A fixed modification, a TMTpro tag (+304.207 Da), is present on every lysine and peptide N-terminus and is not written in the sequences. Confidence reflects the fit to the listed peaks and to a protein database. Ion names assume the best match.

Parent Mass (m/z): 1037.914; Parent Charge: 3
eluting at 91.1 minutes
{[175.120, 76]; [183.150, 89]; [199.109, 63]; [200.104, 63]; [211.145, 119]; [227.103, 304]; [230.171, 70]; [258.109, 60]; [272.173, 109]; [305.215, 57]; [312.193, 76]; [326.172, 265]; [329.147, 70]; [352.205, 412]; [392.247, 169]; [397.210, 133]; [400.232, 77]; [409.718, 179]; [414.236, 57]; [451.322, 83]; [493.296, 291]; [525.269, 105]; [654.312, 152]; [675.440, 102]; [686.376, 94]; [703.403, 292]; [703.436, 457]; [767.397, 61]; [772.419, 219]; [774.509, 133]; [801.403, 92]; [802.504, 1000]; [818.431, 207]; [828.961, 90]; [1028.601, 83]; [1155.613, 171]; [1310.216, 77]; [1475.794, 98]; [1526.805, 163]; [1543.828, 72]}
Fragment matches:
175.120 y1
183.150 internal PL-28
199.109 internal TP
200.104 internal AQ
211.145 internal PL
227.103 internal PE
258.109 internal QE
272.173 y2
305.215 tag ion
312.193 internal TPL
326.172 internal VPE
329.147 internal AQE
352.205 y5^2
392.247 b1
397.210 internal PEVA
400.232 y3
409.718 y6^2
493.296 b2
525.269 internal PEVAQ
654.312 internal PEVAQE
675.440 a4
686.376 y5-17
703.403 y5
703.436 b4
772.419 y13^2
774.509 a5
801.403 y6-17
802.504 b5
818.431 y6
828.961 y14^2
1028.601 b7
1155.613 y20^2
1310.216 y23^2
1526.805 y13-17
1543.828 y13
Interpretation: STPLVPEVAQEIPLTLSVDDFRQPR - 0.99
Molecular formula: C133[13C]7H228N34[15N]2O43
Theoretical neutral mass: 3110.6937 Da
Protein match: Occludin (Ocln, Q61146)
Location: 342-366

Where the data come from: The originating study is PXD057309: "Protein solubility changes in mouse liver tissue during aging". The material is from Mus musculus. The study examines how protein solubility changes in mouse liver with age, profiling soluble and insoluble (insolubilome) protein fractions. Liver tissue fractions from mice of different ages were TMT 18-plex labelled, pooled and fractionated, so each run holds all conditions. Experimental condition: run type: fraction series; material: liver; fraction: 48. Digestion enzyme: trypsin. Fragmentation: HCD; instrument: Orbitrap Exploris 480.